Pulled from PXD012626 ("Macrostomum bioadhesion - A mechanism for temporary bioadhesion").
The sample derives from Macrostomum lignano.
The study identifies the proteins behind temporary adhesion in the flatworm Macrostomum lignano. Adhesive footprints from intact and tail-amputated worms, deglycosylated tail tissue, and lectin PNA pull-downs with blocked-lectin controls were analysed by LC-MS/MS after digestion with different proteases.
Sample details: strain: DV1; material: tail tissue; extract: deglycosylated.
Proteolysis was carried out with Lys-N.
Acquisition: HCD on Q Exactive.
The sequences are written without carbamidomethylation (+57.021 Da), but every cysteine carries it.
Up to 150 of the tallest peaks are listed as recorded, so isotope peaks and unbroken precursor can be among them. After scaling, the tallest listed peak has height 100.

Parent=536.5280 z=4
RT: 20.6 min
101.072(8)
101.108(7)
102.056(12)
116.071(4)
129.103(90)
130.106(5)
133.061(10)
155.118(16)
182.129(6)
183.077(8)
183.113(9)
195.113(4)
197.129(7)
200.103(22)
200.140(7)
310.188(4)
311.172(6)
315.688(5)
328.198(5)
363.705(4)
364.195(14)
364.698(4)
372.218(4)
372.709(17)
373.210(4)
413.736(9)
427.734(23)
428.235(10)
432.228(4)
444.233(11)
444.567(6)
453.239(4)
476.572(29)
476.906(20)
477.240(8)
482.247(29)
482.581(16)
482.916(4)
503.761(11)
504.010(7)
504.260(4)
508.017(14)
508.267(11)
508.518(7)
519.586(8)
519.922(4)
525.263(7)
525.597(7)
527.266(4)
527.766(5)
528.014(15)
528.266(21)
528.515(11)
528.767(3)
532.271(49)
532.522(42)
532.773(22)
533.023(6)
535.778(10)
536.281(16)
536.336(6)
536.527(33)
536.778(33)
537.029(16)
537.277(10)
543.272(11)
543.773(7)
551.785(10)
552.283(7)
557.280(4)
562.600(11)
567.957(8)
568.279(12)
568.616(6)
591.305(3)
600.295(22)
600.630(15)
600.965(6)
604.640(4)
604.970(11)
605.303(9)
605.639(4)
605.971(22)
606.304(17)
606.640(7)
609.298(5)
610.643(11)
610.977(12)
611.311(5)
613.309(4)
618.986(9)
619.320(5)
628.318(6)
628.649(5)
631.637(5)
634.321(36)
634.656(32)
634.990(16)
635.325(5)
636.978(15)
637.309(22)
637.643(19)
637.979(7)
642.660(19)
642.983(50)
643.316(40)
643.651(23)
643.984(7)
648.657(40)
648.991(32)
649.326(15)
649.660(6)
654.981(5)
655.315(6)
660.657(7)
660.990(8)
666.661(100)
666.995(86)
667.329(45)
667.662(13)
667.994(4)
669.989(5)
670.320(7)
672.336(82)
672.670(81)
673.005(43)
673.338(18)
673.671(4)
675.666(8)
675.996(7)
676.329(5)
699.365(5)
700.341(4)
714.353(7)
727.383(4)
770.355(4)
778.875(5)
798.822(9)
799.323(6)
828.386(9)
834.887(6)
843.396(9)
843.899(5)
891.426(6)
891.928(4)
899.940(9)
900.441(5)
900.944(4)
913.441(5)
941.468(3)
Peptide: KAQLEEARDQTEAVRREN
Est. probability: 99%
Mods: none
Formula: C86H147N31O33
Calculated monoisotopic mass: 2142.0778 Da
Explained intensity: 42%
Bonds covered: 10 of 17
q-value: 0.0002
Measured neutral mass: 2142.083 Da
Order not fixed by the main ion series: A7-R8, Q10-E12, A13-E17
Fragment matches: 133.061 y1, 372.709 y6²⁺, 551.785 y9²⁺, 609.298 y10²⁺, 482.247 y12³⁺, 525.263 y13³⁺, 568.279 y14³⁺, 605.971 y15³⁺, 648.657 y16³⁺, 672.336 y17³⁺, 200.140 b2, 328.198 b3, 699.365 b6, 700.341 b12²⁺, 557.280 y4-NH3, 727.383 y6-NH3, 363.705 y6-H2O²⁺, 364.195 y6-NH3²⁺, 543.272 y9-NH3²⁺, 600.295 y10-H2O²⁺, 714.353 y12-NH3²⁺, 778.875 y13-NH3²⁺, 843.396 y14-NH3²⁺, 899.940 y15-NH3²⁺, 182.129 b2-H2O, 183.113 b2-NH3, 310.188 b3-H2O, 311.172 b3-NH3, 101.108 a1, 532.271 prec-NH3⁴⁺, 536.527 prec⁴⁺, 101.072 imm Q, 102.056 imm E, 364.698 y6-NH3²⁺ isotope, 373.210 y6²⁺ isotope, 482.581 y12³⁺ isotope, 482.916 y12³⁺ 2nd isotope, 525.597 y13³⁺ isotope, 532.522 prec-NH3⁴⁺ isotope, 532.773 prec-NH3⁴⁺ 2nd isotope, 533.023 prec-NH3⁴⁺ 3rd isotope, 536.778 prec⁴⁺ isotope, 537.029 prec⁴⁺ 2nd isotope, 537.277 prec⁴⁺ 3rd isotope, 543.773 y9-NH3²⁺ isotope, 552.283 y9²⁺ isotope, 568.616 y14³⁺ isotope, 606.304 y15³⁺ isotope, 606.640 y15³⁺ 2nd isotope, 648.991 y16³⁺ isotope, 649.326 y16³⁺ 2nd isotope, 649.660 y16³⁺ 3rd isotope, 672.670 y17³⁺ isotope, 673.005 y17³⁺ 2nd isotope, 673.338 y17³⁺ 3rd isotope, 843.899 y14-NH3²⁺ isotope, 900.441 y15-NH3²⁺ isotope, 900.944 y15-NH3²⁺ 2nd isotope